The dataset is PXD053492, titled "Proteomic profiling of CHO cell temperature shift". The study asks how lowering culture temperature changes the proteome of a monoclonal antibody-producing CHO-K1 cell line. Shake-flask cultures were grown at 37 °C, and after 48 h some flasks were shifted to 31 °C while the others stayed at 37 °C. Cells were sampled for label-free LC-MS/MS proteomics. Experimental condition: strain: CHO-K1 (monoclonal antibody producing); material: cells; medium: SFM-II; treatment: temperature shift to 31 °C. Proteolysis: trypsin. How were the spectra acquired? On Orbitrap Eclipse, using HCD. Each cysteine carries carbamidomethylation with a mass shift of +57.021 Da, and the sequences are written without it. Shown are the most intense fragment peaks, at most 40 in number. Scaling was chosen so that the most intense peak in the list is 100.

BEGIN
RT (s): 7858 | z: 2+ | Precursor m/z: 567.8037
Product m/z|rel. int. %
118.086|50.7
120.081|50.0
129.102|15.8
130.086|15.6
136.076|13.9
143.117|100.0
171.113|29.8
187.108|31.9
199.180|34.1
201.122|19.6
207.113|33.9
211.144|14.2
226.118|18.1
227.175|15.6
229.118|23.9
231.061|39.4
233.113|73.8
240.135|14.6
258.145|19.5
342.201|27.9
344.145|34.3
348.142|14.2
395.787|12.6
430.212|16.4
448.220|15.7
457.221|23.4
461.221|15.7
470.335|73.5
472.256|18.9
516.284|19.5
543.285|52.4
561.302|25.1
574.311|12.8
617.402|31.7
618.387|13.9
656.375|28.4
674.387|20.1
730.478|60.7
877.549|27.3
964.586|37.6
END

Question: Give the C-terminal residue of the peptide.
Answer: Valine [V].

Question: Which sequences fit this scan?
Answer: AATFGLILDDV, probability 99%

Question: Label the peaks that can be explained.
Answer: y1 118.086 | imm. F 120.081 | b3-H2O 226.118 | y2 233.113 | internal-ILD 342.201 | internal-LDD 344.145 | y3 348.142 | b5-H2O 430.212 | b5 448.220 | y4 461.221 | b6-H2O 543.285 | b6 561.302 | y5 574.311 | b7-H2O 656.375 | b7 674.387

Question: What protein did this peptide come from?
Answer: Prohibitin (Phb, G3HJP6), residues 158 to 168.

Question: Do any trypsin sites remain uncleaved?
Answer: No.

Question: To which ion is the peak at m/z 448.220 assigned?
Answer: The ion b5 accounts for m/z 448.220: the first 5 residues (AATFG), charge 1+.

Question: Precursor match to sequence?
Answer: Theoretical m/z 567.8057; mass error -3.5 ppm.